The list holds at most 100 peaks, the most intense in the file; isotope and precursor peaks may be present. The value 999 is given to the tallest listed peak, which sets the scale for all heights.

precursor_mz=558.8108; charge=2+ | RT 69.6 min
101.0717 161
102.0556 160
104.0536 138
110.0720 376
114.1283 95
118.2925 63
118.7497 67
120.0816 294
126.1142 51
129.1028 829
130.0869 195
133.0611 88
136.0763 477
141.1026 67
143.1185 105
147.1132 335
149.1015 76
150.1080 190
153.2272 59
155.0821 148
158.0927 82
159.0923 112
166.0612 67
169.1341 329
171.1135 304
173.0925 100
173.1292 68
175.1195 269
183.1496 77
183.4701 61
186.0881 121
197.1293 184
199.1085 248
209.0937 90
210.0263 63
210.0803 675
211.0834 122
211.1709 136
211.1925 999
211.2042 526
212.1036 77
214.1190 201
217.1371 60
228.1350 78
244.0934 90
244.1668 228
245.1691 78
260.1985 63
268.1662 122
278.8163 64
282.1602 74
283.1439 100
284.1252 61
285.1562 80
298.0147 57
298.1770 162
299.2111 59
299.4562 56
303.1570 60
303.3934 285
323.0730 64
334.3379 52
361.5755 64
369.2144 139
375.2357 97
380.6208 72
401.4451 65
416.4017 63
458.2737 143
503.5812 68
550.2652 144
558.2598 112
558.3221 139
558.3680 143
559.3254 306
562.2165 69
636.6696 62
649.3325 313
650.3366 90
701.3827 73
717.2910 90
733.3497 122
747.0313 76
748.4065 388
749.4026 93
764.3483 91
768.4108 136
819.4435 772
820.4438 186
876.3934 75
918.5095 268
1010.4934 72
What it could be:
* TPVAVVC(cam)SGVK, probability 0.99
Modified residues: carbamidomethylation on C7
Molecular formula: C48H85N13O15S
Calculated monoisotopic mass: 1115.6009 Da
Mass error: +5.5 ppm
Share of listed intensity explained: 29%
Bond coverage: 6 of 10
Precursor neutral mass: 1115.607 Da
Residues whose order the peaks leave open: T1-P2, C7-V10
Ions assigned:
* 147.1132 = y1
* 550.2652 = y5
* 649.3325 = y6
* 748.4065 = y7
* 819.4435 = y8
* 918.5095 = y9
* 199.1085 = b2
* 298.1770 = b3
* 369.2144 = b4
* 129.1028 = y1-18
* 130.0869 = y1-17
* 171.1135 = a2
* 268.1662 = PVA internal
* 650.3366 = y6+i
* 820.4438 = y8+i

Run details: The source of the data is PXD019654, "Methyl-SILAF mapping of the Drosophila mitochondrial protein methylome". Sample: Drosophila melanogaster. The peptides come from proteins digested with trypsin. Fragmentation used: HCD.